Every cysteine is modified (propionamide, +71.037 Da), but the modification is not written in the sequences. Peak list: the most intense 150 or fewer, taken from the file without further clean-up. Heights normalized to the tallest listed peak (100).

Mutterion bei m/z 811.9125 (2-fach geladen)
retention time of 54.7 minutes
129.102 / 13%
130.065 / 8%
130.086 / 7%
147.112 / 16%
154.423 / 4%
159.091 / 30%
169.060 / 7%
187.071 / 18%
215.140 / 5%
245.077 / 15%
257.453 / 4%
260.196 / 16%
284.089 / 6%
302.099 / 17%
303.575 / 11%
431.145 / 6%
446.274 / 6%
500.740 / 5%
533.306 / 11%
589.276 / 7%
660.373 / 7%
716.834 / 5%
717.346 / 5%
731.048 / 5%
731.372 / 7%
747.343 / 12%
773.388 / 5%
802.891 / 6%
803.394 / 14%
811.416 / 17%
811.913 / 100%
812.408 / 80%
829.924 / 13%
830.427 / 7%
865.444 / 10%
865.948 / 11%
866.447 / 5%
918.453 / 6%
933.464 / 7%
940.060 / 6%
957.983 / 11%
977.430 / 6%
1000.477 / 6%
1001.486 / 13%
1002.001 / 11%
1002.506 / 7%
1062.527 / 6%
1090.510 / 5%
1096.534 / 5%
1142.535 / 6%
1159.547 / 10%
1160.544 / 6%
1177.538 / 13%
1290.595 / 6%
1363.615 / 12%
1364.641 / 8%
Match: FNRDVDETISWIK (confidence 99%)
PTMs: none
Explained intensity: 52%
Bonds covered: 6 of 12
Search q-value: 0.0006
Protein match: Spectrin alpha chain, non-erythrocytic 1 (SPTAN1, A0A3Q1N827)
Position in protein: 260-272
Taxon: Bos taurus
Precursor neutral mass: 1621.810 Da
Residues the ladder does not order: F1-D6, E7-T8
What each peak is: 129.102 is y1-H2O; 130.086 is y1-NH3; 147.112 is y1; 159.091 is immonium W; 260.196 is y2; 446.274 is y3; 533.306 is y4; 589.276 is b10++; 747.343 is b6; 803.394 is precursor-NH3++; 811.913 is precursor++; 812.408 is precursor++ iso1; 977.430 is b8; 1090.510 is b9; 1177.538 is b10; 1363.615 is b11

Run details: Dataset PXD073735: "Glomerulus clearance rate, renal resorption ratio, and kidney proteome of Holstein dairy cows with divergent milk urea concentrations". Material from Bos taurus was analysed. Recorded for this sample: strain: German Holstein; material: kidney cortex and medulla; medium: total mixed ration, 15% crude protein. Digest: trypsin. Which instrument? Q Exactive HF.